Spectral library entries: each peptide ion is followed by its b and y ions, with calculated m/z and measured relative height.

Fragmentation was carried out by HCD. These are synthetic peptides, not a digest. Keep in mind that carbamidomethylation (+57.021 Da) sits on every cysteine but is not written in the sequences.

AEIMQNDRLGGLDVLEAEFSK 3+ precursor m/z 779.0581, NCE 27
147.11 116 y1+
201.09 637 b2+
234.14 97 y2+
314.17 480 b3+
381.21 58 y3+
445.21 86 b4+
510.26 60 y4+
581.29 179 y5+
593.29 74 b11++
707.34 150 b13++
710.34 288 y6+
767.42 100 y14++
823.42 345 y7+
824.93 104 y15++
881.95 374 y16++
922.49 206 y8+
945.98 559 y17++
1011.50 999 y18++
1037.52 221 y9+
1068.04 417 y19++

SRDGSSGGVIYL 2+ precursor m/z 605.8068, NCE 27
132.10 44 y1+
244.14 4 b2+
295.17 516 y2+
352.65 7 b8++
402.19 96 b9++
408.25 30 y3+
458.73 98 b10++
503.22 8 b5+
540.26 44 b11++
590.25 7 b6+
647.27 9 b7+
704.30 62 b8+
803.36 506 b9+
916.45 999 b10+
1079.51 91 b11+

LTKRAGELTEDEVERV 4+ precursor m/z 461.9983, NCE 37
118.09 40 y1+
202.12 4 y3++
215.14 131 b2+
251.65 33 y4++
274.19 191 y2+
314.20 15 b6++
378.72 85 b7++
403.23 999 y3+
435.26 74 b8++
485.79 65 b9++
499.34 28 b4+
502.30 538 y4+
550.31 41 b10++
570.37 13 b5+
607.82 84 b11++
627.39 40 b6+
631.34 120 y5+
746.37 69 y6+
756.44 250 b7+
869.52 74 b8+
970.57 24 b9+
1099.61 6 b10+
1214.64 22 b11+

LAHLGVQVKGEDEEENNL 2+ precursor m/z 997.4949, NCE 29
246.14 76 y2+
322.19 999 b3+
360.19 64 y3+
435.27 295 b4+
492.29 169 b5+
591.36 272 b6+
719.42 263 b7+
753.38 107 b14++
817.90 159 b15++
818.49 335 b8+
874.93 187 b16++
905.43 103 y16++
931.95 190 b17++
940.95 67 y17++
946.58 111 b9+
1132.65 113 b11+
1176.50 108 y10+
1247.67 75 b12+
1275.57 51 y11+
1376.72 43 b13+
1502.70 54 y13+
1505.76 61 b14+
1559.72 164 y14+
1634.80 115 b15+
1672.80 74 y15+

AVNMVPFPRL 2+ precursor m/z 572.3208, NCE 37
132.10 10 y1+
171.11 128 b2+
285.16 473 b3+
315.19 15 y5++
385.26 94 y3+
416.20 69 b4+
532.32 28 y4+
629.38 999 y5+
728.45 146 y6+
859.49 74 y7+
973.53 160 y8+

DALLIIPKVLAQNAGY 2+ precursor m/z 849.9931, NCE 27
182.08 66 y1+
187.07 98 b2+
239.10 66 y2+
300.16 786 b3+
310.14 76 y3+
413.24 999 b4+
424.18 96 y4+
482.32 7 b9++
526.32 816 b5+
530.79 15 y10++
538.86 4 b10++
552.24 44 y5+
574.38 16 b11++
587.33 10 y11++
623.28 62 y6+
638.41 61 b12++
639.41 244 b6+
695.43 77 b13++
700.42 6 y13++
730.95 185 b14++
736.36 23 y7+
759.46 11 b15++
835.43 8 y8+
963.62 43 b9+
1060.58 455 y10+
1076.71 69 b10+
1147.74 40 b11+
1173.66 189 y11+
1275.80 23 b12+
1286.75 64 y12+
1399.83 2 y13+

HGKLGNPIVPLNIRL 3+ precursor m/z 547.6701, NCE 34
132.10 8 y1+
195.09 20 b2+
288.20 16 y2+
304.17 26 b6++
323.18 17 b3+
352.70 316 b7++
363.24 153 y6++
401.29 16 y3+
409.24 219 b8++
412.77 13 y7++
436.27 44 b4+
458.77 36 b9++
493.29 32 b5+
515.33 90 y4+
517.84 5 y9++
563.84 3 b11++
607.33 143 b6+
628.41 80 y5+
677.40 2 b13++
704.38 13 b7+
725.47 999 y6+
752.47 3 y14++
817.47 33 b8+
824.54 355 y7+
916.54 28 b9+
937.62 23 y8+
1034.67 18 y9+